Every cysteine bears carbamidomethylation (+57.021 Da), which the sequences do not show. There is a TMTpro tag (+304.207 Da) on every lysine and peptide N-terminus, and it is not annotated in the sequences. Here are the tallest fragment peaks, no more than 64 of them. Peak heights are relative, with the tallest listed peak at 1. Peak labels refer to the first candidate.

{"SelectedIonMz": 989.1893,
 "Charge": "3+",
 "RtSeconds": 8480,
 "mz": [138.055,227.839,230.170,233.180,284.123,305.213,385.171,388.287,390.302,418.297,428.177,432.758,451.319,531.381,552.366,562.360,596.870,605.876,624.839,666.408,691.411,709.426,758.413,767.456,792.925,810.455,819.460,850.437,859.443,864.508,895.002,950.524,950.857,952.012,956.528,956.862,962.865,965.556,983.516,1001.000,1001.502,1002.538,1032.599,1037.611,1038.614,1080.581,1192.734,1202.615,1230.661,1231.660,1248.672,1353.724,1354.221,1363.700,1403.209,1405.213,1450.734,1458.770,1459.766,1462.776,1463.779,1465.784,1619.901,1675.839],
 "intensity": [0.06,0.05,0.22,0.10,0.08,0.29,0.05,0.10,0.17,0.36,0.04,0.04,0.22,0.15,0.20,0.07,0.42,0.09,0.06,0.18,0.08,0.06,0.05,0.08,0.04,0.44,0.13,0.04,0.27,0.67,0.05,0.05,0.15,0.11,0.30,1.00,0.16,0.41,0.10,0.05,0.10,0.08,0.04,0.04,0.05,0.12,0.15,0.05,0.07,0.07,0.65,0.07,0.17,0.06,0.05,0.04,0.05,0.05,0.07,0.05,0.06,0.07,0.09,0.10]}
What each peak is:
int. DPA 284.12
intact tag 305.21
int. PADT 385.17
a1 390.30
b1 418.30
int. PQSD 428.18
y5 2+ 432.76
y1 451.32
b2 531.38
y2 552.37
b4 2+ 562.36
b5-H3PO4 2+ 596.87
y9 2+ 624.84
y3 666.41
b3 691.41
b7-H3PO4 2+ 709.43
b7 2+ 758.41
y4 767.46
b8-H2O 2+ 792.93
b9-H3PO4 2+ 810.46
b9-H2O 2+ 850.44
b9 2+ 859.44
y5 864.51
b12-H3PO4 2+ 952.01
prec-H3PO4 3+ 956.53
prec-H3PO4 3+ isotope 956.86
y6 965.56
prec-NH3 3+ 983.52
b12 2+ 1001.00
b12 2+ isotope 1001.50
b13-H3PO4 2+ 1002.54
y7 1080.58
b5-H3PO4 1192.73
y9-H2O 1230.66
y9-H2O isotope 1231.66
y9 1248.67
y10 1363.70
y11 1450.73
b9-H3PO4 1619.90
y13 1675.84
Shortlist:
1. ILCKS(ph)PQSDPADTPTNTK, probability 99%
Modified residues: phosphorylation on S5; Formula: C106[13C]21H213N26[15N]6O43PS; Calculated mass: 2964.5449 Da; Matched intensity: 79%; Backbone bonds with an ion: 15 of 17; Species: Homo sapiens; Residues the ladder does not order: P6-Q7, P10-A11

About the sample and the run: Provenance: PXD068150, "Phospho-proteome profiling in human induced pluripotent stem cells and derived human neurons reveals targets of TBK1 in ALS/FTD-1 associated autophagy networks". Biological source: Homo sapiens. Experimental condition: method: TMTpro 18-plex, Orbitrap HCD MS2. The protease here was trypsin. The fragmentation method was HCD.